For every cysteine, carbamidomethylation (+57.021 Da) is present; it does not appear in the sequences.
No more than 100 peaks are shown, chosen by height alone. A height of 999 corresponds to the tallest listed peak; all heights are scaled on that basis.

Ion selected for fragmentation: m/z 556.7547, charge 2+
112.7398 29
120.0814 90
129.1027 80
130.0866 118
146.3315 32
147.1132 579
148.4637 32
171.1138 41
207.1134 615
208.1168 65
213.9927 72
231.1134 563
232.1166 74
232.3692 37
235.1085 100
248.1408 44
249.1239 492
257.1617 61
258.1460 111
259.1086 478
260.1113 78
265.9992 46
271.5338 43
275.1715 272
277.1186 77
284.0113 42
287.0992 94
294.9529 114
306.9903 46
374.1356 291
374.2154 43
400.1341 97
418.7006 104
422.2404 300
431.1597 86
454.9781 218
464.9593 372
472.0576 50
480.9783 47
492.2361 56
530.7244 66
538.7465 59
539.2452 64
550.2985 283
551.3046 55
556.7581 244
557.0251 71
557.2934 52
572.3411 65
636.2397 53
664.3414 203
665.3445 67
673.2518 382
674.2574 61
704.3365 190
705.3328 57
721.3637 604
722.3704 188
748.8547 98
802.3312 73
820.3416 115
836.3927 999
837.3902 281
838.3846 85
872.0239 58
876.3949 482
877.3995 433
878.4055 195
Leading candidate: EFDGNQFQK
Certainty: almost certain
Next best: none
Modified residues: none
Molecular formula: C49H69N13O17
Calculated monoisotopic mass: 1111.4934 Da
Mass error: +1.3 ppm
Bonds covered: 8 of 8
Labelled peaks: 120.08 = immonium F; 129.10 = y1-H2O; 130.09 = y1-NH3; 147.11 = y1; 249.12 = a2; 257.16 = y2-H2O; 258.15 = y2-NH3; 259.11 = b2-H2O; 260.11 = b2-H2O isotope; 275.17 = y2; 277.12 = b2; 287.10 = internal DGN; 374.14 = b3-H2O; 418.70 = y7^2; 422.24 = y3; 431.16 = b4-H2O; 492.24 = y8^2; 550.30 = y4; 551.30 = y4 isotope; 556.76 = p^2; 664.34 = y5; 665.34 = y5 isotope; 673.25 = b6-H2O; 674.26 = b6-H2O isotope; 704.34 = y6-NH3; 721.36 = y6; 722.37 = y6 isotope; 836.39 = y7; 837.39 = y7 isotope

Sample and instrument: Sample species: Homo sapiens. Tandem mass spectra were obtained by HCD.